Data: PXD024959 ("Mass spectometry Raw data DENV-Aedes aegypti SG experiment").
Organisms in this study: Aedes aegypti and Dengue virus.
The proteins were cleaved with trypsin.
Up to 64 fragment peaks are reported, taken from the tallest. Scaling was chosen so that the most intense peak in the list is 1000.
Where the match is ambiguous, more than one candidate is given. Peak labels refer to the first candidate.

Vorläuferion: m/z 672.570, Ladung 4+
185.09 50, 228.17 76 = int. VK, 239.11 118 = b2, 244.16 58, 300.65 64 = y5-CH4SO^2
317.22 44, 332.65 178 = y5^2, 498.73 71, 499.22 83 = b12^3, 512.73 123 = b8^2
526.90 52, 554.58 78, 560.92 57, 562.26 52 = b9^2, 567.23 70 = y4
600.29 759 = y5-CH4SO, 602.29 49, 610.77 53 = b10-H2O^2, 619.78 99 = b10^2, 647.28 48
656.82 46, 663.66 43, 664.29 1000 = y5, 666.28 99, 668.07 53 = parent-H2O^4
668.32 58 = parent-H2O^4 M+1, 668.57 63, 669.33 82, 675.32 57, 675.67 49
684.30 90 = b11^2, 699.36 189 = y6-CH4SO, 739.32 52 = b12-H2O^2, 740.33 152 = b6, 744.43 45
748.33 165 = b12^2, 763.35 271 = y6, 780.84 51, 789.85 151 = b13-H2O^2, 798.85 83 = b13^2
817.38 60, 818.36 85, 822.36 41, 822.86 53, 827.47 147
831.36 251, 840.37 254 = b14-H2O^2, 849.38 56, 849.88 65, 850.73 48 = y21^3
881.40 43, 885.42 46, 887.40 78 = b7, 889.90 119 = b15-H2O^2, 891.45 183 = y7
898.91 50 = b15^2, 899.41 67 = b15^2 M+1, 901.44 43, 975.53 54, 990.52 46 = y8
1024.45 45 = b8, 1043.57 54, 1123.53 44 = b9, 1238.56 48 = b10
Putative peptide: HTTERDFHVDEQTTVKVPMM[Oxidation]NR
Confidence in the match: tentative
Other contenders: HTTERDFHVDEQTTVKVPM[Oxidation]MNR (tentative)
Organism: Bos taurus